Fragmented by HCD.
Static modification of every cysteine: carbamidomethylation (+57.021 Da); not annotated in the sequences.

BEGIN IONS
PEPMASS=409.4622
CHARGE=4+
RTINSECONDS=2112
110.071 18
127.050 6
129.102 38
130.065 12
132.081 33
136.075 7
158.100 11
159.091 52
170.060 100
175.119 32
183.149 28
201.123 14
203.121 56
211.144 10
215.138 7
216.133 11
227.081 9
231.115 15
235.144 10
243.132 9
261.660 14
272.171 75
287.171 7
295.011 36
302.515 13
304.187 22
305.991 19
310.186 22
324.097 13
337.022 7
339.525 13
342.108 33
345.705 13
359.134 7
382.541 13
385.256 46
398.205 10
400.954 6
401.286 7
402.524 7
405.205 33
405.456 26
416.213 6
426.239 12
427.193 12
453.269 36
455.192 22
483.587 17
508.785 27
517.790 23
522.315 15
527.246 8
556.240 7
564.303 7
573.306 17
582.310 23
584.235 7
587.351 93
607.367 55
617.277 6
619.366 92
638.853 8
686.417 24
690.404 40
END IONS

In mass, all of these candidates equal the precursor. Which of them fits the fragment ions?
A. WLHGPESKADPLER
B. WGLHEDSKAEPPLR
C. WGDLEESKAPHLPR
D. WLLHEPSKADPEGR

Choose C, WGDLEESKAPHLPR. A count of matched b and y ions gives 2 for A, 3 for B, 17 for C and 2 for D.

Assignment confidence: very strong, 99%
Matched peaks:
mz,ion
175.119,y1
272.171,y2
385.256,y3
522.315,y4
261.660,y4++
619.366,y5
310.186,y5++
690.404,y6
345.705,y6++
453.269,y8++
302.515,y8+++
517.790,y9++
582.310,y10++
638.853,y11++
426.239,y11+++
483.587,y13+++
359.134,b3
508.785,y9-H2O++
573.306,y10-H2O++
617.277,b11-NH3++
405.205,precursor-NH3++++
183.149,int LP-CO
211.144,int LP
215.138,int LE-CO
216.133,int SK
243.132,int LE
287.171,int SKA
416.213,int ESKA
110.071,immonium H
159.091,immonium W
405.456,precursor-NH3++++ isotope